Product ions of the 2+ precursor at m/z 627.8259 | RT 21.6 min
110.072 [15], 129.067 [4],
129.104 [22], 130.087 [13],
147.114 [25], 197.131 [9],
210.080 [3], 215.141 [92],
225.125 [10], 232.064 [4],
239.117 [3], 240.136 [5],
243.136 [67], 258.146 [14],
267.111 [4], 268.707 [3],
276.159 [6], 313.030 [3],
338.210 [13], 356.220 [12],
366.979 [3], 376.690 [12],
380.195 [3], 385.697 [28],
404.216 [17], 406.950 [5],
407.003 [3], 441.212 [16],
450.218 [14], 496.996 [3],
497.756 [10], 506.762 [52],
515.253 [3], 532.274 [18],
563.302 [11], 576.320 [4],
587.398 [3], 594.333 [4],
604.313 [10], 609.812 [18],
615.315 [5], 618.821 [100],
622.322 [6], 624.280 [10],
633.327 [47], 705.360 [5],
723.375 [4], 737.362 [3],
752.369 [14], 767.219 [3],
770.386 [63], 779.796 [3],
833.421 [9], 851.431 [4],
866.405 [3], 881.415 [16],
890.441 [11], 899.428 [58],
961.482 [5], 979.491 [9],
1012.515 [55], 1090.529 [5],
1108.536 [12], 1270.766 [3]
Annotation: 147.114 (y1), 276.159 (y2), 404.216 (y4), 532.274 (y5), 633.327 (y6), 770.386 (y7), 385.697 (y7^2+), 899.428 (y8), 450.218 (y8^2+), 1012.515 (y9), 506.762 (y9^2+), 563.302 (y10^2+), 243.136 (b2), 356.220 (b3), 622.322 (b5), 723.375 (b6), 851.431 (b7), 979.491 (b9), 1108.536 (b10), 129.104 (y1-H2O), 130.087 (y1-NH3), 258.146 (y2-H2O), 515.253 (y5-NH3), 615.315 (y6-H2O), 752.369 (y7-H2O), 376.690 (y7-H2O^2+), 881.415 (y8-H2O), 441.212 (y8-H2O^2+), 497.756 (y9-H2O^2+), 225.125 (b2-H2O), 338.210 (b3-H2O), 604.313 (b5-H2O), 705.360 (b6-H2O), 833.421 (b7-H2O), 890.441 (b8-H2O), 961.482 (b9-H2O), 1090.529 (b10-H2O), 215.141 (a2), 594.333 (a5), 618.821 (p-H2O^2+), 129.067 (int. GA), 239.117 (int. HT), 267.111 (int. EH), 380.195 (int. LEH), 110.072 (immonium H)
ID: Q(deam)ILEHTQGAEK 99%
Calculated mass: 1253.6252 Da | Cleavages seen: 9 of 10 | Protein match: FK506-binding protein-like (FKBPL, Q9UIM3) | Observed mass: 1253.637 Da

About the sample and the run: Sample source (organism): Homo sapiens. MS2 fragmentation method: HCD.